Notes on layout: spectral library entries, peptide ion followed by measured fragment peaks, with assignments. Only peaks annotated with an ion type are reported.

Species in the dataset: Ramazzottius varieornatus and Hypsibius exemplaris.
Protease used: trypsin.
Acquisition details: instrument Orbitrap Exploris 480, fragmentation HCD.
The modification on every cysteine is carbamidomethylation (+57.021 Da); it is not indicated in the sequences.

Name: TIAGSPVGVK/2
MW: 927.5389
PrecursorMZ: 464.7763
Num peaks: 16
129.102 50 y1-H2O
130.086 27 y1-NH3
147.113 67 y1
187.144 999 a2
197.128 17 b2-H2O
215.139 176 b2
246.182 11 y2
286.176 12 b3
303.203 65 y3
353.220 18 internal-PVGV
499.324 82 y5
586.357 32 y6
643.378 108 y7
696.403 25 y8-H2O
714.415 679 y8
827.501 11 y9
P(correct): 99%

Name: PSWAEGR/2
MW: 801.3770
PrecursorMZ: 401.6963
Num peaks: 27
112.087 14 immonium R-NH3
157.097 328 a2
158.093 17 y1-NH3
159.092 213 immonium W
167.082 26 b2-H2O
175.119 58 y1
185.092 211 b2
201.087 10 internal-AE
215.114 29 y2-NH3
232.141 176 y2
246.125 32 internal-SW-CO
274.118 23 internal-SW
301.141 52 y5-NH3++
344.157 15 y3-NH3
345.154 13 internal-SWA
353.161 41 b3-H2O
361.184 74 y3
371.171 16 b3
387.167 12 internal-WAE
392.691 11 precursor-H2O++
415.196 28 y4-NH3
424.194 10 b4-H2O
432.220 280 y4
601.274 21 y5-NH3
618.300 590 y5
687.323 64 y6-H2O
705.332 999 y6
P(correct): 99%

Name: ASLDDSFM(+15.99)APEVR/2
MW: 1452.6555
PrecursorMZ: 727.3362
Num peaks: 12
159.076 291 b2
175.119 493 y1
254.151 318 b3-H2O
274.187 433 y2
500.282 999 y4
571.319 631 y5
718.354 481 y6
865.426 425 y7
888.461 347 y8-CH4SO
952.462 565 y8
1067.486 576 y9
1182.515 877 y10
P(correct): 99%

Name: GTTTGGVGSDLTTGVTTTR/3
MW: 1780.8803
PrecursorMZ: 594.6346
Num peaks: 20
157.098 67 internal-GV
159.077 194 b2
185.092 130 internal-TT-H2O
201.123 51 internal-VT
203.102 115 internal-TT
242.114 191 b3-H2O
260.090 64 internal-GSD
276.167 70 y2
315.167 80 internal-TGGV
343.162 123 b4-H2O
377.213 198 y3
478.261 816 y4
556.271 97 b7-H2O
577.327 246 y5
634.352 999 y6
735.400 814 y7
833.367 110 b10
836.447 475 y8
1064.558 62 y10
1208.611 72 y12
P(correct): 99%

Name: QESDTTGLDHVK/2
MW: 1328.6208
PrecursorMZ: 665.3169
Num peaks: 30
147.113 240 y1
203.067 125 internal-SD
209.140 80 internal-HV-CO
217.082 60 internal-ES
230.114 361 a2
237.135 162 internal-HV
240.097 241 b2-H2O
241.081 276 b2-NH3
246.181 164 y2
258.108 218 b2
304.115 67 internal-SDT
328.117 86 b3-NH3
383.242 315 y3
442.156 132 b4-H2O
443.144 108 b4-NH3
498.270 201 y4
533.728 214 b10-H2O++
544.190 160 b5-NH3
583.756 106 b11-NH3++
611.349 81 y5
656.316 777 precursor-H2O++
656.812 999 precursor-NH3++
668.375 491 y6
769.421 482 y7
870.466 405 y8
929.393 232 b9-H2O
985.500 220 y9
1067.447 111 b10-NH3
1072.525 551 y10
1201.578 98 y11
P(correct): 99%